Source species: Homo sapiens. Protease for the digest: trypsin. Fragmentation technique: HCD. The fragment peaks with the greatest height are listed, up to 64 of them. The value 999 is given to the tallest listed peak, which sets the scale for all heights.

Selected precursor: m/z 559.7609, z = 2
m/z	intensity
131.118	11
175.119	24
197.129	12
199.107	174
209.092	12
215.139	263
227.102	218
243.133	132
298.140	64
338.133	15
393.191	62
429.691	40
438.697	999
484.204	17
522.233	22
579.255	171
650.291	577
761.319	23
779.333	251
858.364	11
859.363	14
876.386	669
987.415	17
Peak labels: 175.12 = y1 +R; 393.19 = y3 +SM; 522.23 = y4 +E; 579.26 = y5 +G; 650.29 = y6 +A; 779.33 = y7 +E; 876.39 = y8 +P; 438.70 = y8(2+); 243.13 = b2 +LQ(+0.98); 761.32 = y7-H2O; 859.36 = y8-NH3; 429.69 = y8-H2O(2+); 987.42 = y9-H2O; 215.14 = a2; 199.11 = int(Q(+0.98)P-CO); 227.10 = int(Q(+0.98)P); 298.14 = int(PEA); 484.20 = int(PEAGE)
Assignment: LQ(+0.98)PEAGESMR, probability 99%
Mods: deamidation on Q2; Intensity explained: 98%; Bond coverage: 7 of 9; Species: Homo sapiens; Measured neutral mass: 1117.507 Da